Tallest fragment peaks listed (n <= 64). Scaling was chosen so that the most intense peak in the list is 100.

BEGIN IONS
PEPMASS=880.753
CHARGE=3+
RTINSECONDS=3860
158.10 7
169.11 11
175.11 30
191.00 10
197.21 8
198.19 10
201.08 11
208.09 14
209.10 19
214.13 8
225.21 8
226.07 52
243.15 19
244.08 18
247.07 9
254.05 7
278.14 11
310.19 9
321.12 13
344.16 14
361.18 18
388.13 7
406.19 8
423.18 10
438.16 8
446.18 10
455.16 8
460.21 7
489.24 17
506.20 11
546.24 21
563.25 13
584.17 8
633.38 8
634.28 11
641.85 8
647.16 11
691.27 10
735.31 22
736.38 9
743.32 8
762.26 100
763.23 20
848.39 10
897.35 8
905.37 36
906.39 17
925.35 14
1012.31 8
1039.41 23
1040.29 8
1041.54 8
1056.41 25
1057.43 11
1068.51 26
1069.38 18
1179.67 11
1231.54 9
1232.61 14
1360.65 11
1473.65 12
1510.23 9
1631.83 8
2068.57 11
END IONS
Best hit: SRTASSGDYNKNQYYGITAGPAYR
P(correct): 99%
Mods: none
Theoretical neutral mass: 2639.2364 Da
Bonds covered: 15 of 23
Peak assignments:
b8+ 762.26
b2-H2O+ 226.07
y9+ 905.37
y1+ 175.11
y10+ 1068.51
b10+ 1039.41
y7+ 735.31
y5-NH3+ 546.24
b8+ isotope 763.23
b4++ 209.10
y9+ isotope 906.39
y4-NH3+ 489.24
b9+ 925.35
y5+ 563.25
y2-NH3+ 321.12
y13+ 1473.65
y4+ 506.20
b7+ 647.16
y6+ 634.28
y8+ 848.39
y11+ 1231.54
y7+ isotope 736.38
b11++ 584.17
b10+ isotope 1040.29
y4++ 254.05
a4+ 388.13
y1-NH3+ 158.10

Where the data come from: The sample material stems from Escherichia coli. The study compares the proteome of an ancestral methanol-dependent Escherichia coli strain (BW25113 ΔfrmA ΔtpiA expressing mdh, hps and phi) grown on methanol plus pyruvate with that of an evolved synthetic methylotroph grown on methanol alone. Five biological replicate cultures per strain were harvested at mid-exponential phase and analysed by label-free proteomics. Sample conditions: material: cells. Enzymatic digestion was performed using trypsin. Acquired on Orbitrap Fusion Lumos. MS2 resolution: low (0.5 m/z tolerance).